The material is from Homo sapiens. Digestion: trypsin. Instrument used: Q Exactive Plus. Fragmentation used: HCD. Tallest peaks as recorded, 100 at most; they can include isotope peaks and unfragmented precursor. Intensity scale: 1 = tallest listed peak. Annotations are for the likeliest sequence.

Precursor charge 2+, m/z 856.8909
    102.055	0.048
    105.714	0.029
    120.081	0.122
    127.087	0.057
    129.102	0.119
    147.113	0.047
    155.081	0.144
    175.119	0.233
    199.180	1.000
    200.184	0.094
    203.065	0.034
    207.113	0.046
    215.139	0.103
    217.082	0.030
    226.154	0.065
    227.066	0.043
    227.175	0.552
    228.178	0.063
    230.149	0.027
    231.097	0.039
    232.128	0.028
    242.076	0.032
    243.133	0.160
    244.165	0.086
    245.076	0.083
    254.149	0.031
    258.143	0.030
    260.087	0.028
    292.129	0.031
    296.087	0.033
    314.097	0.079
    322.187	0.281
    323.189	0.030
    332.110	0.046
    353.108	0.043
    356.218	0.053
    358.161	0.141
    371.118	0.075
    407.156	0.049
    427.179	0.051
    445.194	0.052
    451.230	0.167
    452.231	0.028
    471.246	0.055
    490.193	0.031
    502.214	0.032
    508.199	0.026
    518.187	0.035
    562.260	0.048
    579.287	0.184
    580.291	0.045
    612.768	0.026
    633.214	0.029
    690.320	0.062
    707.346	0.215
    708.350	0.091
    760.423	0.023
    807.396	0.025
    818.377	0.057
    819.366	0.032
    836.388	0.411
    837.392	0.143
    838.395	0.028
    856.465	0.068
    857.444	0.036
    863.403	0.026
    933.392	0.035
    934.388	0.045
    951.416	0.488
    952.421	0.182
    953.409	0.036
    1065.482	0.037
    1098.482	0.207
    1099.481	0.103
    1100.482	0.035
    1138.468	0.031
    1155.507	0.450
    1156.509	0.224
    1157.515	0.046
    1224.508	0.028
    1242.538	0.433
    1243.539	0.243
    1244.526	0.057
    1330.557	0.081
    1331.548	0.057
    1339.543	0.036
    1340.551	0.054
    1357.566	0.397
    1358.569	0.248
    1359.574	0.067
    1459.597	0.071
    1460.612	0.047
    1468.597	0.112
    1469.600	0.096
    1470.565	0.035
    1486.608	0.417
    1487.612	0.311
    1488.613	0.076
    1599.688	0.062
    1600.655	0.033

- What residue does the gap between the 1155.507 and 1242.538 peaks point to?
  The interval measures 87.031 and matches serine (S), residue mass 87.032.

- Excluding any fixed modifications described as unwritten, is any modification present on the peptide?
  No, there is none to report.

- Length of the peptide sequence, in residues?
  Residue count: 14.

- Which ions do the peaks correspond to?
  199.180 a2, 227.175 b2, 951.416 y7, 1155.507 y9, 1242.538 y10, 1486.608 y12, 836.388 y6, 1357.566 y11, 1487.612 y12+i, 322.187 y2, 1358.569 y11+i, 1243.539 y10+i, 175.119 y1, 1156.509 y9+i, 707.346 y5, 1098.482 y8, 579.287 y4, 952.421 y7+i, 451.230 y3, 243.133 internal LE, 837.392 y6+i, 358.161 internal LED, 120.081 immonium F, 1468.597 y12-H2O, 215.139 internal LE-CO, 1099.481 y8+i, 1469.600 y12-H2O+i, 200.184 a2+i, 708.350 y5+i, 245.076 internal ED, 314.097 internal EDS-H2O, 1488.613 y12+2i, 1359.574 y11+2i, 228.178 b2+i, 1599.688 y13, 690.320 y5-NH3, 818.377 y6-H2O, 471.246 b4, 1340.551 y11-H2O+i, 356.218 b3, 445.194 internal LEDS, 407.156 internal DSGF, 562.260 y4-NH3, 102.055 immonium E, 1157.515 y9+2i, 332.110 internal EDS, 934.388 y7-NH3, 580.291 y4+i, 227.066 internal ED-H2O, 1339.543 y11-H2O, 1100.482 y8+2i, 203.065 internal DS, 242.076 internal DSG-H2O, 819.366 y6-NH3, 292.129 internal SGF, 323.189 y2+i, 217.082 internal ED-CO, 260.087 internal DSG, 838.395 y6+2i, 452.231 y3+i, 612.768 y10-H2O^2

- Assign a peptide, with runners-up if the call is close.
  ILEDSGFDEQQEFR
Probability correct: 99%

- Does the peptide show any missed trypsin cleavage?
  No site was missed.

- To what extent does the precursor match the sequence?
  Calculated m/z: 856.8917; error: -1.0 ppm.